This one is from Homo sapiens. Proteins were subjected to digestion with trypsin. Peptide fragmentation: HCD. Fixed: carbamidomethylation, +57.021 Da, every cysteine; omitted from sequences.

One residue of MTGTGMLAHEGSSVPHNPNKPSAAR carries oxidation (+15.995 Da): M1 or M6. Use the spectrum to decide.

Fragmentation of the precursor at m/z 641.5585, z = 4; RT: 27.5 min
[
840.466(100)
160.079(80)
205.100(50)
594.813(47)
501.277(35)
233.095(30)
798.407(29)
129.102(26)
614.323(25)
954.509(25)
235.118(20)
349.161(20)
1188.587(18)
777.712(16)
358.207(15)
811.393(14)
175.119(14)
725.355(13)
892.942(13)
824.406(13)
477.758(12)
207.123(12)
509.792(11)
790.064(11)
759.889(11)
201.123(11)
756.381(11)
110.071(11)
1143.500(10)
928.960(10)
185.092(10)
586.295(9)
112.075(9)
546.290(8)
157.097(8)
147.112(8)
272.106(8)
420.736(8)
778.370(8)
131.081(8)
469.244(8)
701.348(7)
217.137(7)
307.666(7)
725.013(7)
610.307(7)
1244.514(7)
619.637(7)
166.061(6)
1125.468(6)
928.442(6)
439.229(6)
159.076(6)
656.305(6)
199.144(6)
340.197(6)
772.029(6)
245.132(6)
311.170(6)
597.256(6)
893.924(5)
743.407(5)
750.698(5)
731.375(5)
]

The modification lies on M6, hence MTGTGM(+15.99)LAHEGSSVPHNPNKPSAAR. Ion evidence (b2 at 233.095, y23³⁺ at 777.712 and y24³⁺ at 811.393) fits M6, not M1.

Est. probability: 98%
Peak annotations:
- imm H, 110.071
- internal TG-CO, 131.081
- internal PS-CO, 157.097
- internal TG, 159.076
- y1, 175.119
- internal PS, 185.092
- a2, 205.100
- internal PH-CO, 207.123
- b2, 233.095
- internal PH, 235.118
- b3-H2O, 272.106
- internal PNK, 340.197
- internal PHN, 349.161
- y8²⁺, 420.736
- y9-NH3²⁺, 469.244
- y9²⁺, 477.758
- y5, 501.277
- y10²⁺, 546.290
- y11-NH3²⁺, 586.295
- y11²⁺, 594.813
- y14²⁺, 731.375
- y7, 743.407
- y15²⁺, 759.889
- y23³⁺, 777.712
- y24³⁺, 811.393
- y16²⁺, 824.406
- y8, 840.466
- y17²⁺, 892.942
- y9, 954.509